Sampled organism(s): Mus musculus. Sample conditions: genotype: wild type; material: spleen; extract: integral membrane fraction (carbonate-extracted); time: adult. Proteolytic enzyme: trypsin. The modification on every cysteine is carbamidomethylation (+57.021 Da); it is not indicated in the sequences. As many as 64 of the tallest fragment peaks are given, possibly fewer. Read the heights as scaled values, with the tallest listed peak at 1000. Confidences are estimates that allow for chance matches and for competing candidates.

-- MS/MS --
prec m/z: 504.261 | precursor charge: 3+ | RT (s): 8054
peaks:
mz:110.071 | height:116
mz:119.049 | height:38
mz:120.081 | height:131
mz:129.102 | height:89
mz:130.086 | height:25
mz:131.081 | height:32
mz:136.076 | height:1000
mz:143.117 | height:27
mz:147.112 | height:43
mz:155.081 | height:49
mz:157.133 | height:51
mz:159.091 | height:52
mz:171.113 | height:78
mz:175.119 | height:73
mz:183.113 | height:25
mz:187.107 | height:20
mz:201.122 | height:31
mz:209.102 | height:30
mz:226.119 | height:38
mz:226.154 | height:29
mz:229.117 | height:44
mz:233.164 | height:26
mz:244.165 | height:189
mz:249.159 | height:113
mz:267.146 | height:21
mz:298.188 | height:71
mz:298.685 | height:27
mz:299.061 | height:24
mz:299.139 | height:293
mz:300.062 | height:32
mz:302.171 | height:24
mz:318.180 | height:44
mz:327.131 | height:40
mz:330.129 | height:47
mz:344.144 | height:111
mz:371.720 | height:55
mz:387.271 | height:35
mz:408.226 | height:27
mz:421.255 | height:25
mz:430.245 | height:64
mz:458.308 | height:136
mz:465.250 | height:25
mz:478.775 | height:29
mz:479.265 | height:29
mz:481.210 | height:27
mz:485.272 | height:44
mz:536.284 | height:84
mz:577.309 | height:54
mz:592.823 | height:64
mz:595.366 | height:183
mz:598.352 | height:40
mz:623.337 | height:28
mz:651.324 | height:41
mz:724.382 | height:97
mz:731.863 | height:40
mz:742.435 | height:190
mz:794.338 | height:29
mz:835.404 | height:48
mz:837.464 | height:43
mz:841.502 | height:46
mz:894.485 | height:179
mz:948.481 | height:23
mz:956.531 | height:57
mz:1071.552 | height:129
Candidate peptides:
  YYIDDVFHALVR (99%)
PTMs: none | Chemical formula: C72H103N17O19 | Theoretical neutral mass: 1509.7616 Da | Bond coverage: 9 of 11 | Source protein: GTP-binding protein Rit1 (Rit1, P70426) | Position in protein: 169-180 | Organism: Mus musculus | Neutral mass: 1509.761 Da
Peak identities: 110.071: imm(H); 120.081: imm(F); 136.076: imm(Y); 175.119: y1; 201.122: int ID-28; 209.102: int HA; 229.117: int ID; 298.188: y5^2; 299.139: a2; 327.131: b2; 330.129: int DDV; 344.144: int IDD; 371.720: y6^2; 387.271: y3; 421.255: y7^2; 458.308: y4; 478.775: y8^2; 536.284: y9^2; 592.823: y10^2; 595.366: y5; 742.435: y6; 841.502: y7; 956.531: y8; 1071.552: y9